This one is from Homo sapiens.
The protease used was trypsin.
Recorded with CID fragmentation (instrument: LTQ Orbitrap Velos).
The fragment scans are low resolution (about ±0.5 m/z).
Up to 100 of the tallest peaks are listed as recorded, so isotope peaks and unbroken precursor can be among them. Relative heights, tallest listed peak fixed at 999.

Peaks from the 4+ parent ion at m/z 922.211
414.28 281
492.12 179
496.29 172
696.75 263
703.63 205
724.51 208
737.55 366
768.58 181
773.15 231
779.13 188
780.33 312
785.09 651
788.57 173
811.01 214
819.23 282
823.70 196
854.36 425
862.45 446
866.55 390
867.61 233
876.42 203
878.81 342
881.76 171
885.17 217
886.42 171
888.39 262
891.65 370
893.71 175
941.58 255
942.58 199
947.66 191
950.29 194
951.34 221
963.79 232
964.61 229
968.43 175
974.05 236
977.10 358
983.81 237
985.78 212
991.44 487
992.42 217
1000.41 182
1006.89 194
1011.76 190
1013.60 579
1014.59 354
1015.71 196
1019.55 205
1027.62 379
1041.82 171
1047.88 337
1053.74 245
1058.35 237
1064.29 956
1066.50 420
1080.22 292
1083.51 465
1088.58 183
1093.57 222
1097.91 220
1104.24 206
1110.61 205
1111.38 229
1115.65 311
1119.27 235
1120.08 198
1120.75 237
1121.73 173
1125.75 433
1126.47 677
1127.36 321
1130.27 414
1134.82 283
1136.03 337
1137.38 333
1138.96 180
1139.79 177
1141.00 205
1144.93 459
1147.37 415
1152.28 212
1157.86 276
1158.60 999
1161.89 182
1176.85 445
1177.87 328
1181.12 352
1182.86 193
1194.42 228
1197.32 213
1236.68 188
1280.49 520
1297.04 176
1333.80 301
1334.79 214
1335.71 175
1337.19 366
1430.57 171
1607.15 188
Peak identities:
| m/z | ion |
|---|---|
| 496.29 | y4 |
| 737.55 | y6 |
| 854.36 | b21 3+ |
| 866.55 | y7 |
| 867.61 | y7 M+1 |
| 1013.60 | y8 |
| 1064.29 | b26 3+ or y17 2+ |
| 1083.51 | b27 3+ |
| 1126.47 | y9 or b28 3+ |
| 1136.03 | b19 2+ |
| 1147.37 | y28 3+ |
| 1280.49 | b21 2+ |
| 1333.80 | b11 |
| 1334.79 | b11 M+1 |
| 1337.19 | b22 2+ |
Best match: VFDEFKPLVEEPQN(deam)LIKQN(deam)C(cam)ELFEQLGEYK, long shot; VFDEFKPLVEEPQ(deam)NLIKQN(deam)C(cam)ELFEQLGEYK, long shot; VFDEFKPLVEEPQN(deam)LIKQNC(cam)ELFEQLGEYK with an M+1 precursor, long shot; VFDEFKPLVEEPQN(deam)LIKQ(deam)NC(cam)ELFEQLGEYK, long shot
Neutral mass: 3684.815 Da